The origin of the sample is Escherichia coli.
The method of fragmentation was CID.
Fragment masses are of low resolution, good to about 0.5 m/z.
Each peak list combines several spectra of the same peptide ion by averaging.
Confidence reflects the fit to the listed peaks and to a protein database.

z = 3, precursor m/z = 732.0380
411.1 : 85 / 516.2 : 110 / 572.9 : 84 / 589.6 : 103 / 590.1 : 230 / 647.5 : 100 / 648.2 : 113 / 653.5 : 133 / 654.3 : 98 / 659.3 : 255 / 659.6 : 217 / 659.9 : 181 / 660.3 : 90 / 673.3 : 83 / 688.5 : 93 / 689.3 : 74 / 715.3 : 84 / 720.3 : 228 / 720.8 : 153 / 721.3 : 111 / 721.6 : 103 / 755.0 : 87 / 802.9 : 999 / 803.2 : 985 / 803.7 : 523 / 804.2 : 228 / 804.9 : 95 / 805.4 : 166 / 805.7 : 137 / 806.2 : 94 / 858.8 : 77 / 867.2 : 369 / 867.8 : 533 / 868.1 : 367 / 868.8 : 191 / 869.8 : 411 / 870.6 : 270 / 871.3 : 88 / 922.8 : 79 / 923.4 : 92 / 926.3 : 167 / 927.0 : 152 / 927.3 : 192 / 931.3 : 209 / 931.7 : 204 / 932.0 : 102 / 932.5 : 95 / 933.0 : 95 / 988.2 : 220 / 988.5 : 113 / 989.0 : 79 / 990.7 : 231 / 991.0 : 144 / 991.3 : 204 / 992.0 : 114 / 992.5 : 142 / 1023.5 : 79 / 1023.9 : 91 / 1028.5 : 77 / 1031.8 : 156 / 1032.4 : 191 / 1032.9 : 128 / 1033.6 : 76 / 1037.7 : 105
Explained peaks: y4 at 516.2 | b5 at 590.1 | y5 at 653.5 | y14 2+ at 802.9 | y15 2+ at 867.8 | y16 2+ at 931.7 | y17 2+ at 988.5
First choice: MSNQEPATILLIDDHPMLR
Match confidence: highly likely
Lower-ranked matches: none found
PTMs: none
Chemical formula: C94H156N26O30S2
Intensity explained: 20%
Backbone bonds with an ion: 6 of 18
Organism: Escherichia coli
Stretches of unproven order: M1-S2, P6-D14, P16-R19